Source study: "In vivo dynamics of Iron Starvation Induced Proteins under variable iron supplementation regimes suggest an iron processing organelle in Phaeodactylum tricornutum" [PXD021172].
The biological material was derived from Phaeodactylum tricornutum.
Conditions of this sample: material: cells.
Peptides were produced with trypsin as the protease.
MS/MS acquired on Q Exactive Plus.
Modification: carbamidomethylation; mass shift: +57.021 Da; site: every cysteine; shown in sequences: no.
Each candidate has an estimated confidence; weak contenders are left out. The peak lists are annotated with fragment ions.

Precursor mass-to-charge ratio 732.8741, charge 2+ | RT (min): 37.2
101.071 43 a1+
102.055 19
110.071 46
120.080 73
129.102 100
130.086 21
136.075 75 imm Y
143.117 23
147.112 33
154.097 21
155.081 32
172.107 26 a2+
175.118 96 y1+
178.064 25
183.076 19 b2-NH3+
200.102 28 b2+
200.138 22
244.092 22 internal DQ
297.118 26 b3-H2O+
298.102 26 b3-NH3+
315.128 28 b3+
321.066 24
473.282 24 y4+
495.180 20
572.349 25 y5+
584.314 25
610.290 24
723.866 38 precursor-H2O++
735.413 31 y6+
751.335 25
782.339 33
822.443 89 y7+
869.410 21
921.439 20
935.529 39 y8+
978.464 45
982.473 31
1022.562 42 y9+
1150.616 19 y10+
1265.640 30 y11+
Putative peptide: QADQSLSYVQAVR
Assignment confidence: 99%
Other contenders: none in contention
Elemental formula: C62H101N19O22 | Monoisotopic mass: 1463.7369 Da | Error: -2.2 ppm | Intensity explained: 52% | Bonds covered: 9 of 12 | Protein: Mitochondrial carrier protein (PHATRDRAFT_39648, B7G988) | Location: 255-267 | Observed mass: 1463.734 Da | Cleavage: one end was not made by the enzyme